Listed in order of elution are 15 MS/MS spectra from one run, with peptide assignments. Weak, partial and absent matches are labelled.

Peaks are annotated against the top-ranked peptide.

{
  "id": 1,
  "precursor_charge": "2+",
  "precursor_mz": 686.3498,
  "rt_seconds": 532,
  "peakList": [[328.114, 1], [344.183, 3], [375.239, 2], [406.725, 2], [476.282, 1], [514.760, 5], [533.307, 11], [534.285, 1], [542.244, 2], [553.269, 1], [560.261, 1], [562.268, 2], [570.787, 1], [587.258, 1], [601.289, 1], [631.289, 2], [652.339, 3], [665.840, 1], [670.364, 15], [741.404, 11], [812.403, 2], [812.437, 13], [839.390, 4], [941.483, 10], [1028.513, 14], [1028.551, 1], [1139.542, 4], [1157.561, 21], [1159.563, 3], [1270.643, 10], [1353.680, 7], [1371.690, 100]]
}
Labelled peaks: no ion series assigned
Candidates, best first: unassigned
Measured neutral mass: 1370.685 Da

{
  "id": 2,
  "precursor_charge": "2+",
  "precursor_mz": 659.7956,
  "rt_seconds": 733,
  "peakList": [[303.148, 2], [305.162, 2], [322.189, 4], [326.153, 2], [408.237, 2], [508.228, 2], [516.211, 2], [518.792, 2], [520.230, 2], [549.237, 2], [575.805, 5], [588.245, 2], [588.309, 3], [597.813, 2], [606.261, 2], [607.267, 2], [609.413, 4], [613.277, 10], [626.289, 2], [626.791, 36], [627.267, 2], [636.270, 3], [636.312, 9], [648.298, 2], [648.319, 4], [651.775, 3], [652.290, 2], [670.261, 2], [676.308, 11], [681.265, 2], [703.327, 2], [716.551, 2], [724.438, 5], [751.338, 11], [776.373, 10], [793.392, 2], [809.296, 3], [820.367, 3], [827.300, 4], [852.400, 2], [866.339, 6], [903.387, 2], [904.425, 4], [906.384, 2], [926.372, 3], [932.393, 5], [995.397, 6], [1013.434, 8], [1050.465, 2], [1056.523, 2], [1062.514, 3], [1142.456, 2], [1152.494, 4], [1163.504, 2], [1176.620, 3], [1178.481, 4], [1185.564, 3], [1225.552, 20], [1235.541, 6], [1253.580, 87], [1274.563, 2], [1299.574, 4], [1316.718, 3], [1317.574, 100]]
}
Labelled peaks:
precursor-CH4SO 2+ 626.791
y(6) 751.338
y(5) 636.312
y(8) 1013.434
b(7) 866.339
b(8) 995.397
y(9)-NH3 1152.494
y(2) 322.189
b(5) 681.265
y(2)-NH3 305.162
b(9) 1142.456
Candidates, best first: {"M(ox)RFDDNAEFR picked at isotope +2": "good, 85%"}
Modifications: oxidation on M1
Share of listed intensity explained: 20%
Backbone bonds with an ion: 6 of 9
Measured neutral mass: 1317.577 Da (M+2 peak)

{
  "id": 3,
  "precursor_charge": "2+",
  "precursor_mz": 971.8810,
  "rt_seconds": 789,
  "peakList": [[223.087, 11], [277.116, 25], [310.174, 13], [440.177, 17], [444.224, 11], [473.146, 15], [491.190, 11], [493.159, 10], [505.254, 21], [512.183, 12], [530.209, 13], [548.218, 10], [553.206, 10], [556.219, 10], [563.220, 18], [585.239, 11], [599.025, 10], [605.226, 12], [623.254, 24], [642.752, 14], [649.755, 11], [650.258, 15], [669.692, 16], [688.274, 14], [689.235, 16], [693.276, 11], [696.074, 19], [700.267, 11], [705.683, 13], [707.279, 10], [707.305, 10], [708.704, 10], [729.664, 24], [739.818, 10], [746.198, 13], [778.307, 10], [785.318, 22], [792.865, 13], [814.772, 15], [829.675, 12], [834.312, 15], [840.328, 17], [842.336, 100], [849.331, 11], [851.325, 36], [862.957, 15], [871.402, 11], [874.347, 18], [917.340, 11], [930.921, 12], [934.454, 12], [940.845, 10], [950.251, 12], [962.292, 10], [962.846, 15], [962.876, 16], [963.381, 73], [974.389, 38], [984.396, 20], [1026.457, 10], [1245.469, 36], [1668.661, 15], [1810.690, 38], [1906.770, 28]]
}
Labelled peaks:
y(11) 842.336
precursor-NH3 2+ 963.381
b(23) 1810.690
b(12) 851.325
b(16) 1245.469
y(4) 277.116
y(8)-H2O 623.254
y(10) 785.318
b(8) 563.220
y(5) 440.177
precursor-H2O 2+ 962.876
b(9) 650.258
b(10) 707.279
Candidates, best first: {"GGGGGGYGSGGSSYGSGGGSYGSGG": "good, 90%"}
Modifications: none
Share of listed intensity explained: 38%
Backbone bonds with an ion: 10 of 24
Measured neutral mass: 1941.747 Da

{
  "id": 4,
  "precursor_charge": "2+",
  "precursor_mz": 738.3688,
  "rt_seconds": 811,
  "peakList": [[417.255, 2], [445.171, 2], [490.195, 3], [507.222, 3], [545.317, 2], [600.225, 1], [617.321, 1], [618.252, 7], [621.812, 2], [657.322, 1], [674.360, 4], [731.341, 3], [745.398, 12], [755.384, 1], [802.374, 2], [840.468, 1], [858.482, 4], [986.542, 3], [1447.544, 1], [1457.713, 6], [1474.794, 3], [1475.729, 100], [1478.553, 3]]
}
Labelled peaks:
precursor 1475.729
y(6) 745.398
b(5) 618.252
y(7) 858.482
y(5) 674.360
b(6) 731.341
y(8) 986.542
b(4) 490.195
y(4) 545.317
y(3) 417.255
b(7) 802.374
y(10)-H2O 2+ 621.812
y(7)-H2O 840.468
Candidates, best first: {"SQYE(-h2o)QLAEQNRK": "tentative, 45%", "S(-h2o)QYEQLAEQNRK": "tentative, 45%"}
Localization is not certain.
Measured neutral mass: 1474.723 Da

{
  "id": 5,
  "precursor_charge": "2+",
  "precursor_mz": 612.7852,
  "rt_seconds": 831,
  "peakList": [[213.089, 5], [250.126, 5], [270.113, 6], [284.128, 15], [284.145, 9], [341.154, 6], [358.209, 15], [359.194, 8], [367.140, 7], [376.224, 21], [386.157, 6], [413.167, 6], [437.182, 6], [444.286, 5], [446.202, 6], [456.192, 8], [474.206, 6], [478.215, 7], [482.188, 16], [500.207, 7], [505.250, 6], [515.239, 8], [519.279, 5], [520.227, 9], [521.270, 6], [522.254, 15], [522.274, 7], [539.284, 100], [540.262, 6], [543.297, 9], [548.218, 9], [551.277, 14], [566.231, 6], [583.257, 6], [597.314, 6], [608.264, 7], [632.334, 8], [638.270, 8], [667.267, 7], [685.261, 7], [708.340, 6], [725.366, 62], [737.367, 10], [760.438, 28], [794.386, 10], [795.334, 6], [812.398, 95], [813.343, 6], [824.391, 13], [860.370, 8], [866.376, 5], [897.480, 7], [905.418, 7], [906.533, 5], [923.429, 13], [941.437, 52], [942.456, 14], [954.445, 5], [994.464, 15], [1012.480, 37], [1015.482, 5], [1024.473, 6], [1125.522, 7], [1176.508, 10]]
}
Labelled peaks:
y(4) 539.284
y(6) 812.398
y(5) 725.366
y(7) 941.437
y(8) 1012.480
y(3) 376.224
b(5)-H2O 482.188
y(4)-NH3 522.254
b(3) 284.128
y(3)-H2O 358.209
y(8)-H2O 994.464
y(7)-H2O 923.429
y(6)-H2O 794.386
y(3)-NH3 359.194
b(5) 500.207
internal WYQ 478.215
internal ESWY 566.231
b(4) 413.167
internal SWY 437.182
y(4)-H2O 521.270
y(5)-NH3 708.340
b(2) 213.089
Candidates, best first: {"T(-h2o)EAESWYQTK": "tentative, 55%", "TE(-h2o)AESWYQTK": "speculative, 35%"}
Localization is not certain.
Measured neutral mass: 1223.556 Da

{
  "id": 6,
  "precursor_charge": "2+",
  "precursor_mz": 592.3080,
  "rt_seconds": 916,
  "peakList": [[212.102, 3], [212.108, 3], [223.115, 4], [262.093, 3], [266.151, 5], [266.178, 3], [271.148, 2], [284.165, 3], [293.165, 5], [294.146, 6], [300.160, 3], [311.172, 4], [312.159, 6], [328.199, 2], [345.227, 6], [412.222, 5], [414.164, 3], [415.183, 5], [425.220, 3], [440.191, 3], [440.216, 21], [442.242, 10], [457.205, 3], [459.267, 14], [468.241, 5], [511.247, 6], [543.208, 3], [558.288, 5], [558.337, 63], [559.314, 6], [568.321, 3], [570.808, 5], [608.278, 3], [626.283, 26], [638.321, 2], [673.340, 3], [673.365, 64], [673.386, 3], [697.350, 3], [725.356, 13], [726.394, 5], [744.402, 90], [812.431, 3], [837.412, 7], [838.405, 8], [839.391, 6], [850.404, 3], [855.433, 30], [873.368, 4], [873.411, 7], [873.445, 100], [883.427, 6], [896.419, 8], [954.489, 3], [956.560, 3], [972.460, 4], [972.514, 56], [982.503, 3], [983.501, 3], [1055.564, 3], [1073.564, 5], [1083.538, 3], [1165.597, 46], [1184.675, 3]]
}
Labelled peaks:
y(8) 873.445
y(7) 744.402
y(6) 673.365
y(5) 558.337
y(9) 972.514
y(8)-H2O 855.433
b(6) 626.283
b(4) 440.216
y(4) 459.267
b(7) 725.356
y(4)-NH3 442.242
b(9) 896.419
internal T(-h2o)VE 312.159
y(3) 345.227
b(8) 839.391
b(3)-NH3 294.146
b(5) 511.247
a(4) 412.222
internal VEAD 415.183
y(7)-H2O 726.394
b(3)-H2O 293.165
b(3) 311.172
a(7) 697.350
b(6)-H2O 608.278
b(2) 212.102
y(9)-H2O 954.489
y(10) 1055.564
y(3)-NH3 328.199
Candidates, best first: {"QT(-h2o)VEADVNGLR": "fair, 80%"}
Measured neutral mass: 1182.601 Da

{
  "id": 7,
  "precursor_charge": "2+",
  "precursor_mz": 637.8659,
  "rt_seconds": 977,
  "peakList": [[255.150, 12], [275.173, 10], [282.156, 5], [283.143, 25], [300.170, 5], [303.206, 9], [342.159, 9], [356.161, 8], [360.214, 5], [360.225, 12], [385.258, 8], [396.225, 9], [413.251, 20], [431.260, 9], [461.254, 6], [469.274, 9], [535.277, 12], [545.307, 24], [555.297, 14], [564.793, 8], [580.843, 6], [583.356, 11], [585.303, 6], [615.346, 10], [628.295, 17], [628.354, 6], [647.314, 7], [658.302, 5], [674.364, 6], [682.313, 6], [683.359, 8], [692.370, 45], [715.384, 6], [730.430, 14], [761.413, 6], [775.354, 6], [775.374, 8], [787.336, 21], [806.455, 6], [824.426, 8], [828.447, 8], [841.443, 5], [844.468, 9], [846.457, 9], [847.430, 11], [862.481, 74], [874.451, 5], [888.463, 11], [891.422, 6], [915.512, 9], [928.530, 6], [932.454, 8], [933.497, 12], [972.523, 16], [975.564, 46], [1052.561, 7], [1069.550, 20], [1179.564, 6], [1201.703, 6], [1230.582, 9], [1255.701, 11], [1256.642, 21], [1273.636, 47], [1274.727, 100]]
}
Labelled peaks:
precursor 1274.727
y(10) 862.481
y(11) 975.564
y(8) 692.370
b(3)-NH3 283.143
y(7) 545.307
b(4) 413.251
b(11) 972.523
b(7) 730.430
y(4) 360.225
b(6) 583.356
b(9) 844.468
b(4)-NH3 396.225
b(10) 915.512
y(3) 303.206
y(5) 431.260
a(4) 385.258
y(13) 2+ 580.843
b(3) 300.170
b(3)-H2O 282.156
Candidates, best first: {"(cam)-GGKIGLFGGAGVGK": "tentative, 40%", "GGK(cam)IGLFGGAGVGK": "speculative, 30%"}
Localization is not certain.
Measured neutral mass: 1273.717 Da

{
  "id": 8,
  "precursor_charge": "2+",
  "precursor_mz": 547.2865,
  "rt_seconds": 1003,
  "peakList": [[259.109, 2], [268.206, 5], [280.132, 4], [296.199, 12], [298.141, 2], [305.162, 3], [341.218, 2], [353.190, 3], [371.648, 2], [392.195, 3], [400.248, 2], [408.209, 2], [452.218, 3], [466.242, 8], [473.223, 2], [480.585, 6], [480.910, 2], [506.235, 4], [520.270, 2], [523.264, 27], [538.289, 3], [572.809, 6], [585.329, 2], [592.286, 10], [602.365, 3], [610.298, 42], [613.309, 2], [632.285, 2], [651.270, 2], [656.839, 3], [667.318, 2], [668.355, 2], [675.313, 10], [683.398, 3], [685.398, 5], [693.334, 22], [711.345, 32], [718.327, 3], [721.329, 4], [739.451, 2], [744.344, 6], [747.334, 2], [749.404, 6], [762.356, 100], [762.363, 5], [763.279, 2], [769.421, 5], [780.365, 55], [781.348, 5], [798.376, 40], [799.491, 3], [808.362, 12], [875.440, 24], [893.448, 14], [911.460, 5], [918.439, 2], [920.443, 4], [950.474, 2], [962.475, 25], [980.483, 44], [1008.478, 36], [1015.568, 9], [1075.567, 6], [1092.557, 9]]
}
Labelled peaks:
y(8)-H2O 780.365
y(10) 980.483
y(6) 610.298
y(8) 798.376
y(7) 711.345
y(5) 523.264
y(10)-H2O 962.475
y(7)-H2O 693.334
y(9)-H2O 893.448
b(3) 296.199
y(6)-H2O 592.286
y(4) 466.242
a(3) 268.206
y(9) 911.460
y(8)-NH3 781.348
y(5)-NH3 506.235
y(3)-NH3 392.195
y(2)-NH3 305.162
Candidates, best first: {"IS(-h2o)ISTSGGSFR": "tentative, 55%", "ISIS(-h2o)TSGGSFR": "speculative, 20%", "ISIST(-h2o)SGGSFR": "speculative, 15%"}
Localization is not certain.
Measured neutral mass: 1092.558 Da

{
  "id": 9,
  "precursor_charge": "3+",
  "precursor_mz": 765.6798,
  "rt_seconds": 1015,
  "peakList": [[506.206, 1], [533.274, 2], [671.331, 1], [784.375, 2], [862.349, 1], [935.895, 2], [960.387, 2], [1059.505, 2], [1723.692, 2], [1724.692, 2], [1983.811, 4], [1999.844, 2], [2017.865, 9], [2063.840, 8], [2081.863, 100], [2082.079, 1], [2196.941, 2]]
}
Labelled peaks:
y(19) 2081.863
y(19)-CH4SO 2017.865
y(19)-H2O 2063.840
y(10) 1059.505
y(16) M+1 1724.692
y(17) 2+ 935.895
y(8) 784.375
y(16) 1723.692
y(6) 533.274
y(16) 2+ 862.349
Candidates, best first: {"VIPNFM(ox)C(cam)QGGDFQNHNGTGGK picked at isotope +1": "good, 90%"}
Modifications: oxidation on M6 and carbamidomethylation on C7
Share of listed intensity explained: 91%
Backbone bonds with an ion: 6 of 20
Measured neutral mass: 2294.018 Da (M+1 peak)

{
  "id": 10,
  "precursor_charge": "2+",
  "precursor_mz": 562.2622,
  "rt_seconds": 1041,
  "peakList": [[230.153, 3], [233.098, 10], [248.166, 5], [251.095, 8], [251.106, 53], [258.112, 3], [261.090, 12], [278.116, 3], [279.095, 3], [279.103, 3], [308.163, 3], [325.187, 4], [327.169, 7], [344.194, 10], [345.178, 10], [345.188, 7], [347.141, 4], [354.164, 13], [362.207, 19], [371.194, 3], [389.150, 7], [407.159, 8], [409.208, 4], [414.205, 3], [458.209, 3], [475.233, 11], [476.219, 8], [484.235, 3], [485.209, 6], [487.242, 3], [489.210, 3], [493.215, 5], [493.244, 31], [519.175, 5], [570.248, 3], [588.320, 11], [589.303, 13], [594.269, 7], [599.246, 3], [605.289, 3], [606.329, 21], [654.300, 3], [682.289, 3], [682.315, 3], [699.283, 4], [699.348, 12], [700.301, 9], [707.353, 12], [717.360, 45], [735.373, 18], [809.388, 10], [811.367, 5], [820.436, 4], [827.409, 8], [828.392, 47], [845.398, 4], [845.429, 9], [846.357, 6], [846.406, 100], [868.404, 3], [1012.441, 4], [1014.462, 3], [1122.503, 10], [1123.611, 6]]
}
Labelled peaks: no ion series assigned
Candidates, best first: no peptide assigned
Measured neutral mass: 1122.510 Da

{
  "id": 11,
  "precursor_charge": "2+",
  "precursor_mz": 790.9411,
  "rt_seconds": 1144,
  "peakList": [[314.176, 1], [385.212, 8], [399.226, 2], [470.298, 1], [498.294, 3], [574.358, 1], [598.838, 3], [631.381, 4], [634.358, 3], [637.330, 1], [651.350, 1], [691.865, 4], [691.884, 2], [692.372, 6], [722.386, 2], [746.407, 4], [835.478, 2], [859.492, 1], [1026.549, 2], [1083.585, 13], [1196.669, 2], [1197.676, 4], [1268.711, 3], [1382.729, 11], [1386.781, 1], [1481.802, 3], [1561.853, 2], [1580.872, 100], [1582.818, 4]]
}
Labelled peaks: no ion series assigned
Candidates, best first: unknown
Measured neutral mass: 1579.868 Da

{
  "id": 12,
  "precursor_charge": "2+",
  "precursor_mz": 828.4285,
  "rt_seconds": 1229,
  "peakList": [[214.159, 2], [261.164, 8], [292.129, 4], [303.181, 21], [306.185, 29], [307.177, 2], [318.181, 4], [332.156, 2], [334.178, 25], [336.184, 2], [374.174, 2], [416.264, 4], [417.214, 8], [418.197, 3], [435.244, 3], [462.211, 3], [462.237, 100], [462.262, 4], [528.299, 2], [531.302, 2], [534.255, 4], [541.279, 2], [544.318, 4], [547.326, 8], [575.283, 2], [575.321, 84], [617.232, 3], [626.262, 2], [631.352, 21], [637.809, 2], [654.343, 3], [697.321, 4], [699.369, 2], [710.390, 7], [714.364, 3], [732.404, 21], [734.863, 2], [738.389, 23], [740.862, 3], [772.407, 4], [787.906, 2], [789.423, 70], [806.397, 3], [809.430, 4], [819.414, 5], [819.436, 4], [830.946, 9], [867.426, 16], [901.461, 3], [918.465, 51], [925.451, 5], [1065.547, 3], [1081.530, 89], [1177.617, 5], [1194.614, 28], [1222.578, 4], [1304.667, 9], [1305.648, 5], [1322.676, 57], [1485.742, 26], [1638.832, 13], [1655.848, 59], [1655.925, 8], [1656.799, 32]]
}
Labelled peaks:
b(3) 462.237
y(9) 1081.530
b(4) 575.321
y(7) 789.423
precursor 1655.848
y(11) 1322.676
y(8) 918.465
a(2) 306.185
y(10) 1194.614
y(12) 1485.742
b(2) 334.178
b(5) 738.389
y(5) 631.352
y(2) 303.181
y(6) 732.404
b(6) 867.426
y(11)-H2O 1304.667
a(4) 547.326
a(5) 710.390
precursor-H2O 2+ 819.414
y(11)-NH3 1305.648
y(4) 544.318
y(3) 416.264
internal YQ 292.129
internal QIYE 534.255
b(10)-H2O 1222.578
y(12)-NH3 2+ 734.863
Candidates, best first: {"(cam)-IYQIYEGTSQIQR": "good, 90%"}
Modifications: carbamidomethylation on the N-terminus
Share of listed intensity explained: 82%
Backbone bonds with an ion: 11 of 12
Measured neutral mass: 1654.842 Da

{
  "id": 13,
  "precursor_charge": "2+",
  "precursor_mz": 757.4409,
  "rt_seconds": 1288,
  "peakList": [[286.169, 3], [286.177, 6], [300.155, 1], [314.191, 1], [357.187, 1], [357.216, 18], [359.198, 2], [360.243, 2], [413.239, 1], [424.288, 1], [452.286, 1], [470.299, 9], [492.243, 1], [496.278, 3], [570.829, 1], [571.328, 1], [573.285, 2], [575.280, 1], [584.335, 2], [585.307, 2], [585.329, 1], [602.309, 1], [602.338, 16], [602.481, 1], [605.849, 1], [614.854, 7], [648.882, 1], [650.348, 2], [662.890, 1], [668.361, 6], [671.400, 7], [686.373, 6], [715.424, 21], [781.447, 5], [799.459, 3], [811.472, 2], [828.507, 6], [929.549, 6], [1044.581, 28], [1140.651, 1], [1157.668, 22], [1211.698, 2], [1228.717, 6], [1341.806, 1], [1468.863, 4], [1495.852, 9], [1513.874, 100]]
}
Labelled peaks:
precursor 1513.874
y(8) 1044.581
y(9) 1157.668
y(5) 715.424
b(4) 357.216
y(4) 602.338
b(5) 470.299
y(10) 2+ 614.854
y(11) 2+ 671.400
y(6) 828.507
b(7) 686.373
b(3) 286.177
y(7) 929.549
b(7)-H2O 668.361
y(10) 1228.717
b(8)-H2O 781.447
b(8) 799.459
y(6)-NH3 811.472
y(4)-NH3 585.307
y(9)-NH3 1140.651
internal LAID 413.239
y(11) 1341.806
internal AID 300.155
y(9)-NH3 2+ M+1 571.328
b(5)-H2O 452.286
y(11)-NH3 2+ 662.890
y(9)-NH3 2+ 570.829
b(6) 585.329
y(10)-H2O 2+ 605.849
Candidates, best first: {"TALAIDTIINQK(cam)R": "fair, 70%"}
Measured neutral mass: 1512.867 Da

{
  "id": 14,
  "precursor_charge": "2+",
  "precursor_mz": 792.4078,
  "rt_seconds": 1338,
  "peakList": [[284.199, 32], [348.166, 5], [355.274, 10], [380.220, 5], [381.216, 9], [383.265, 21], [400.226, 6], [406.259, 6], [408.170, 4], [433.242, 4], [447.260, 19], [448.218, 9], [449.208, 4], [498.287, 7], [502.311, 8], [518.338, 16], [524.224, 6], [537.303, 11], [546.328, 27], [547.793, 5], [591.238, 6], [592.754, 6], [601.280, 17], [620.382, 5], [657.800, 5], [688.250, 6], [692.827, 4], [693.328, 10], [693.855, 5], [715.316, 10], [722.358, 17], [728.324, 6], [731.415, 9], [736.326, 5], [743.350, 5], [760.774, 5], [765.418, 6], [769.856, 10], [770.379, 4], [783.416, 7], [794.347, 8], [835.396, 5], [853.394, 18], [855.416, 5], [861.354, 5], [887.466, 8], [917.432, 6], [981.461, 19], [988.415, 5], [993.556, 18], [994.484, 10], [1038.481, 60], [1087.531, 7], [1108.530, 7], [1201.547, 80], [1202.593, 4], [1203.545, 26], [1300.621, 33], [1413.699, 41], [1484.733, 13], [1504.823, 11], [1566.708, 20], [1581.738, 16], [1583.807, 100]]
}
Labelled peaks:
precursor 1583.807
y(11) 1201.547
y(10) 1038.481
y(13) 1413.699
y(12) 1300.621
b(3) 284.199
b(5) 546.328
b(4) 383.265
y(9) 981.461
internal ALVY 447.260
y(8) 853.394
y(11) 2+ 601.280
y(7) 722.358
a(5) 518.338
y(14) 1484.733
a(4) 355.274
b(7) 731.415
internal VYGQ 448.218
b(10) 1087.531
y(4) 400.226
y(11)-NH3 2+ 592.754
y(8)-H2O 835.396
internal LVYG 433.242
Candidates, best first: {"VALVYGQMNE(-h2o)PPGAR": "good, 85%"}
Modifications: dehydration on E10
Share of listed intensity explained: 64%
Backbone bonds with an ion: 10 of 14
Measured neutral mass: 1582.801 Da

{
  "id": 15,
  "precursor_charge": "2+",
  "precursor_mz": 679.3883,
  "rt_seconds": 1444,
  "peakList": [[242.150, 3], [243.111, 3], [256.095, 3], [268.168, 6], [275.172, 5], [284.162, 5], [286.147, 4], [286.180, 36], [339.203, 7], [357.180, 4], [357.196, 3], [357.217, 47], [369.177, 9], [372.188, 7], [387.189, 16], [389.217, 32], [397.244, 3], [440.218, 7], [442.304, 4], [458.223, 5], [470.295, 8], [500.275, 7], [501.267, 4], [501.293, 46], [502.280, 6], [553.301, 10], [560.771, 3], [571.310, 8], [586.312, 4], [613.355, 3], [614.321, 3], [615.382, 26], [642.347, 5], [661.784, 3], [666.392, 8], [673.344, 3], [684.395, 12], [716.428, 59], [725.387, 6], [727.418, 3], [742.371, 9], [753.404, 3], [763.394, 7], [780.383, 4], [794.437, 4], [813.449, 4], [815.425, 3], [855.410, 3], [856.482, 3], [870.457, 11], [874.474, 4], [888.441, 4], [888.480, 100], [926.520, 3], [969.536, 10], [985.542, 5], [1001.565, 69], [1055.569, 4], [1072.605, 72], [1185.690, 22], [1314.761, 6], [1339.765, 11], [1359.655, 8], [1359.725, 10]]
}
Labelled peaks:
y(7) 888.480
y(9) 1072.605
y(8) 1001.565
y(6) 716.428
b(4) 357.217
y(8) 2+ 501.293
b(3) 286.180
y(3) 389.217
y(5) 615.382
y(10) 1185.690
internal ID(cam)T 387.189
internal ID(cam)T-H2O 369.177
b(5) 470.295
b(4)-H2O 339.203
y(3)-NH3 372.188
internal ID(cam)TI 500.275
b(7)-H2O 725.387
b(3)-H2O 268.168
y(2) 275.172
internal AID(cam)T 458.223
b(6) 642.347
internal AID(cam) 357.180
a(5) 442.304
y(9)-NH3 1055.569
b(8) 856.482
internal NQ 243.111
Candidates, best first: {"TALAID(cam)TIINQK": "good, 90%"}
Modifications: carbamidomethylation on D6
Share of listed intensity explained: 74%
Backbone bonds with an ion: 9 of 11
Measured neutral mass: 1356.762 Da

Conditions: Peptides were generated by digestion with trypsin. Which instrument? timsTOF Pro.